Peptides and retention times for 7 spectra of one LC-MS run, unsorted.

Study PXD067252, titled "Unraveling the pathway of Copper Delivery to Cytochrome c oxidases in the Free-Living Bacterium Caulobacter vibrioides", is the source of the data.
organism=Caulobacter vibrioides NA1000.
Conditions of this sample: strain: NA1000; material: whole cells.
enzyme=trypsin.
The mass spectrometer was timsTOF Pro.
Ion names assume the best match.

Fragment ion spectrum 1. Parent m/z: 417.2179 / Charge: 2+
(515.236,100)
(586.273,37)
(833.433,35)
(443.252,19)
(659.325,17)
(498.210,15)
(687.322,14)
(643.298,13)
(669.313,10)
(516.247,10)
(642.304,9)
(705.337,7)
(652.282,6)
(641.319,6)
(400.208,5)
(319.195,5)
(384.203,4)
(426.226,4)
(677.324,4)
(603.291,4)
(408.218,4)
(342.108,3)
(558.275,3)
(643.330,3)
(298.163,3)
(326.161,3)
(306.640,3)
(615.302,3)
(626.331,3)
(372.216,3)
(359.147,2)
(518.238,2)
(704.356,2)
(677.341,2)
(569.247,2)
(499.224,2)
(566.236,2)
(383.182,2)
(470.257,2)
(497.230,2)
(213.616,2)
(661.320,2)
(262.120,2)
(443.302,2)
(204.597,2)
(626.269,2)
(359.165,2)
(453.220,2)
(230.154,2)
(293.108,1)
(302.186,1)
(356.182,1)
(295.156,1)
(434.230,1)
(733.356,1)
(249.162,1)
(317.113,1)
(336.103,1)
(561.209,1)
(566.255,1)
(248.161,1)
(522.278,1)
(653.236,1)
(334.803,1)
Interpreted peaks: 248.161 [y2] | 319.195 [y3] | 434.230 [y4] | 677.324 [y6] | 400.208 [b3] | 515.236 [b4] | 586.273 [b5] | 687.322 [b6] | 326.161 [b2-NH3] | 383.182 [b3-NH3] | 497.230 [b4-H2O] | 498.210 [b4-NH3] | 569.247 [b5-NH3] | 669.313 [b6-H2O] | 372.216 [a3] | 558.275 [a5] | 659.325 [a6]
Assignment: RWGDATK
P(correct): 99%
Eluted at 12.5 min

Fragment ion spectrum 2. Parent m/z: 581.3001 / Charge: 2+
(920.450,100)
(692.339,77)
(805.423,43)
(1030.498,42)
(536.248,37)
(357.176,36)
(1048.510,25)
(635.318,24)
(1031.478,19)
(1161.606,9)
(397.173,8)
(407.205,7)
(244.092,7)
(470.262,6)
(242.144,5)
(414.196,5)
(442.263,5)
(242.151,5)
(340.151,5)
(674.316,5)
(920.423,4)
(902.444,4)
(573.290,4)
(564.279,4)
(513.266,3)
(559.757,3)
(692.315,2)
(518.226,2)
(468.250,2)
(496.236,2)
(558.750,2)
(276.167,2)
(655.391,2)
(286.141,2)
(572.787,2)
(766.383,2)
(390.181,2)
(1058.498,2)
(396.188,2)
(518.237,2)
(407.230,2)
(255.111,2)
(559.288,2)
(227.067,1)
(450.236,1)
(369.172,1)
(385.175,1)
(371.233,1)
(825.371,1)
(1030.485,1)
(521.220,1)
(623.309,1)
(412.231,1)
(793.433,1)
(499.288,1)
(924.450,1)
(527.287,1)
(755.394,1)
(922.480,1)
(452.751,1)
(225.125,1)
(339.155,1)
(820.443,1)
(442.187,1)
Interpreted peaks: 276.167 [y2] | 407.205 [y3] | 536.248 [y4] | 635.318 [y5] | 692.339 [y6] | 805.423 [y7] | 920.450 [y8] | 1048.510 [y9] | 242.151 [b2] | 357.176 [b3] | 470.262 [b4] | 527.287 [b5] | 755.394 [b7] | 390.181 [y3-NH3] | 518.237 [y4-H2O] | 902.444 [y8-H2O] | 1030.498 [y9-H2O] | 1031.478 [y9-NH3] | 225.125 [b2-NH3] | 340.151 [b3-NH3] | 442.263 [a4] | 499.288 [a5] | 572.787 [precursor-NH3++] | 244.092 [internal-QD] | 286.141 [internal-DLG] | 414.196 [internal-QDLG]
Assignment: IQDLGVEMTR
P(correct): 99%
Eluted at 30.5 min

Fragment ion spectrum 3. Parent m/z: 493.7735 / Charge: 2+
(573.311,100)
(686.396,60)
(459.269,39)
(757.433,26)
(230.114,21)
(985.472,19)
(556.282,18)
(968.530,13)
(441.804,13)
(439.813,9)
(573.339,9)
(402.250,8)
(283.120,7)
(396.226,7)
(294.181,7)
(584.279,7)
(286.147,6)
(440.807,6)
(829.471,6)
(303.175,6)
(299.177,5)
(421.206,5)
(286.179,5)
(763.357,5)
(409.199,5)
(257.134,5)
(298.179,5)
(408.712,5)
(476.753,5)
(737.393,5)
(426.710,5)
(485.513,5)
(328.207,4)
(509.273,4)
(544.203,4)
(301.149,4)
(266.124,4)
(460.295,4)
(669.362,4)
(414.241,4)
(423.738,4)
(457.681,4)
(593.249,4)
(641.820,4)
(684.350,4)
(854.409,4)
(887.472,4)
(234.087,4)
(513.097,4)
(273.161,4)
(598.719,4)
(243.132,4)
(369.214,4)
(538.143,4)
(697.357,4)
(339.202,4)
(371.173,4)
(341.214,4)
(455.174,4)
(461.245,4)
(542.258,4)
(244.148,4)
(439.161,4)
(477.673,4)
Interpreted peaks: 303.175 [y3] | 402.250 [y4] | 459.269 [y5] | 573.311 [y6] | 686.396 [y7] | 757.433 [y8] | 230.114 [b3] | 301.149 [b4] | 556.282 [y6-NH3] | 396.226 [b5-H2O] | 737.393 [b9-H2O]
Assignment: TGAALNGVAGR
P(correct): 99%
Eluted at 20.2 min

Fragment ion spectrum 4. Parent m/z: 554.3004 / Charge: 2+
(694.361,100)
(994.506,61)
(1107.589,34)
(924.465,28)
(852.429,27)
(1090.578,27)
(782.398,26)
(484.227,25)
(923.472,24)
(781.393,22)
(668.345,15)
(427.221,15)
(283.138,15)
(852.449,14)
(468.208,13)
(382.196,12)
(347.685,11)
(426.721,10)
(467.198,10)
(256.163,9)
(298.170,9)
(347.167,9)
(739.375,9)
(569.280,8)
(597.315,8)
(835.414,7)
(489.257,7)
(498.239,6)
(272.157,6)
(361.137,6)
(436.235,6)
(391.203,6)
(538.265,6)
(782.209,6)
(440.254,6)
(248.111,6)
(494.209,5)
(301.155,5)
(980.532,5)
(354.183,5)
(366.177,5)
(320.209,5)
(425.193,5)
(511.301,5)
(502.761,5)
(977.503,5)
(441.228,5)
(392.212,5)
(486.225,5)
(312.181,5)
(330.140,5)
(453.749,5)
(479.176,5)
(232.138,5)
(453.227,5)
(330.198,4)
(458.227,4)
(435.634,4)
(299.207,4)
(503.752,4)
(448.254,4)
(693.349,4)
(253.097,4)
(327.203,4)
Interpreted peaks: 232.138 [y2] | 347.167 [y3] | 484.227 [y4] | 597.315 [y5] | 694.361 [y6] | 347.685 [y6++] | 781.393 [y7] | 391.203 [y7++] | 852.429 [y8] | 426.721 [y8++] | 923.472 [y9] | 994.506 [y10] | 256.163 [b3] | 327.203 [b4] | 330.140 [y3-NH3] | 467.198 [y4-NH3] | 382.196 [y7-H2O++] | 835.414 [y8-NH3] | 453.227 [y9-H2O++] | 299.207 [a4] | 1107.589 [precursor] | 366.177 [internal-IHD]
Assignment: IAAASPIHDGR
P(correct): 99%
Another precursor seems to contribute: QAGLAVAGEHR (2+), giving 312.181 [y2] | 498.239 [y4] | 569.280 [y5] | 668.345 [y6] | 980.532 [y10]
Eluted at 18.6 min

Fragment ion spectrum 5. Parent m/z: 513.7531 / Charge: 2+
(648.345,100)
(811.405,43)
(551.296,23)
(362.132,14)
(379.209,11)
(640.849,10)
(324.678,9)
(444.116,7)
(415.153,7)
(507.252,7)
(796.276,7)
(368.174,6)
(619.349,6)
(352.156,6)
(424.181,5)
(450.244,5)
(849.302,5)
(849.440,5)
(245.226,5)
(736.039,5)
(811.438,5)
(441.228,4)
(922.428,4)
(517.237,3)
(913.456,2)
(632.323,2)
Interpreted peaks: 450.244 [y4] | 551.296 [y5] | 648.345 [y6] | 324.678 [y6++] | 811.405 [y7] | 362.132 [b3-NH3]
Assignment: NTYPTGAFR
P(correct): 99%
Eluted at 24.7 min

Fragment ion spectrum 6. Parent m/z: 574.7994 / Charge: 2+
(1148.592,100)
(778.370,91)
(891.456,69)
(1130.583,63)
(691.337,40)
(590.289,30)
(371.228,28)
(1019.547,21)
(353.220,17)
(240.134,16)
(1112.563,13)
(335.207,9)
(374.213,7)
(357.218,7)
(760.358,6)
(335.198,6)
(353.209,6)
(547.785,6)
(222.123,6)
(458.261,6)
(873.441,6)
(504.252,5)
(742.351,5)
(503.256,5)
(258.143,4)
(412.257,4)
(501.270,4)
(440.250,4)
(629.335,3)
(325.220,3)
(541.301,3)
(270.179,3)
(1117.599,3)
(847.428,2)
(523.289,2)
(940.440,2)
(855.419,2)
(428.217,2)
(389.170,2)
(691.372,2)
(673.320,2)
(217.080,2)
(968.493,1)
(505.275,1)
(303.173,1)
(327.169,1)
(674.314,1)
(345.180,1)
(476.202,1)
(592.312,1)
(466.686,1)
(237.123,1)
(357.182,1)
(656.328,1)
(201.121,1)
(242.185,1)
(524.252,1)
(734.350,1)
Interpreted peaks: 374.213 [y3] | 503.256 [y4] | 590.289 [y5] | 691.337 [y6] | 778.370 [y7] | 891.456 [y8] | 1019.547 [y9] | 258.143 [b2] | 371.228 [b3] | 458.261 [b4] | 673.320 [y6-H2O] | 674.314 [y6-NH3] | 760.358 [y7-H2O] | 873.441 [y8-H2O] | 501.270 [y9-H2O++] | 240.134 [b2-H2O] | 353.220 [b3-H2O] | 440.250 [b4-H2O] | 541.301 [b5-H2O] | 1148.592 [precursor] | 201.121 [internal-LS] | 217.080 [internal-SE] | 242.185 [internal-KL]
Assignment: EKLSTSEAQR
P(correct): 99%
Eluted at 12.9 min

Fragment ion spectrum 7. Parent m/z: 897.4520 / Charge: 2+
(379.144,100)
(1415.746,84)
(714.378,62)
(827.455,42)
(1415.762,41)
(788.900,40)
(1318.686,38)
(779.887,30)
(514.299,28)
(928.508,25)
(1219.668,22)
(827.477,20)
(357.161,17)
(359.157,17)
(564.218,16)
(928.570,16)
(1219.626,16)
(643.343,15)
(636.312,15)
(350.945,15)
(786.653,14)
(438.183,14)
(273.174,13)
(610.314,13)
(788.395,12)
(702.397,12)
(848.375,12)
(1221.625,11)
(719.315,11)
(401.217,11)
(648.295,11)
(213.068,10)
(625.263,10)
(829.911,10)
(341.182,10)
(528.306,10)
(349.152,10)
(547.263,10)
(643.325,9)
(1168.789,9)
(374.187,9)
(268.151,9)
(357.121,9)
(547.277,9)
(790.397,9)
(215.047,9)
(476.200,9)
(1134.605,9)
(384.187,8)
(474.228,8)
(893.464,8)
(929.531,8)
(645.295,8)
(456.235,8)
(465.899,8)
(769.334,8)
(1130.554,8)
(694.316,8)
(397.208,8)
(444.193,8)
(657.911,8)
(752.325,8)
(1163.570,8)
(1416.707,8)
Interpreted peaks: 401.217 [y3] | 514.299 [y4] | 643.343 [y5] | 714.378 [y6] | 827.455 [y7] | 928.508 [y8] | 1219.626 [y11] | 610.314 [y11++] | 1318.686 [y12] | 1415.746 [y13] | 788.395 [y14++] | 379.144 [b3] | 476.200 [b4] | 719.315 [b7] | 384.187 [y3-NH3] | 779.887 [y14-NH3++] | 848.375 [b8-H2O] | 341.182 [internal-PVSG] | 357.161 [internal-C(cam)PV] | 444.193 [internal-C(cam)PVS]
Assignment: FAC(cam)PVSGFTIAEIEPR
P(correct): 99%
Eluted at 42.3 min